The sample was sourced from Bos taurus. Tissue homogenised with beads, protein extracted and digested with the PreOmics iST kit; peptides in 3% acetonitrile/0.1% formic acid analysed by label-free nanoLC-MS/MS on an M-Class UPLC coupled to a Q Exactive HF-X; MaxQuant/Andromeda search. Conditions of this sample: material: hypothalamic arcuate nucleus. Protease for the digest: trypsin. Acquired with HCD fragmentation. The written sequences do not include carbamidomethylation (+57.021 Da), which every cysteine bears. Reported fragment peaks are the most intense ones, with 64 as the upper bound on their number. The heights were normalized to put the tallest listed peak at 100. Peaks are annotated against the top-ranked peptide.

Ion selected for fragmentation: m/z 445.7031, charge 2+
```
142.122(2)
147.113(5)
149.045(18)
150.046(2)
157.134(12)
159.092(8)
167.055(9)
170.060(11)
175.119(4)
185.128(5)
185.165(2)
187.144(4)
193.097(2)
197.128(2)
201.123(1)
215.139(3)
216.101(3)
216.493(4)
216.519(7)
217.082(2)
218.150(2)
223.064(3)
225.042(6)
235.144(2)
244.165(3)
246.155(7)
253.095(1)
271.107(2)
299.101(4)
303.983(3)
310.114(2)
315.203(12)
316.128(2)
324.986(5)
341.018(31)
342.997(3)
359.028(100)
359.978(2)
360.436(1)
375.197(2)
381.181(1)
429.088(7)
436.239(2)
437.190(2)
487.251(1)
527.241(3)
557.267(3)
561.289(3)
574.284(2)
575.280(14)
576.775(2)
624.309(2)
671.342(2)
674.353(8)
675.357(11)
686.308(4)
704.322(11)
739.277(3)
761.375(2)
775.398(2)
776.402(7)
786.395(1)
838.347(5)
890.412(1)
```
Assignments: 159.092 immonium W | 175.119 y1 | 246.155 y2 | 316.128 b2 | 375.197 y3 | 437.190 parent-NH3^2 | 557.267 y5-H2O | 575.280 y5 | 686.308 y6-H2O | 704.322 y6
Proposed peptide: WEEAEAR - 0.90
Chemical formula: C38H55N11O14; Theoretical neutral mass: 889.3930 Da; Mass error: -1.5 ppm; Share of listed intensity explained: 14%; Bonds covered: 5 of 6; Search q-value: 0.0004; From protein: Chromogranin-A (CHGA, P05059); Location: 231-237; Species: Bos taurus; Neutral mass: 889.392 Da; Order taken from the database: E3-A4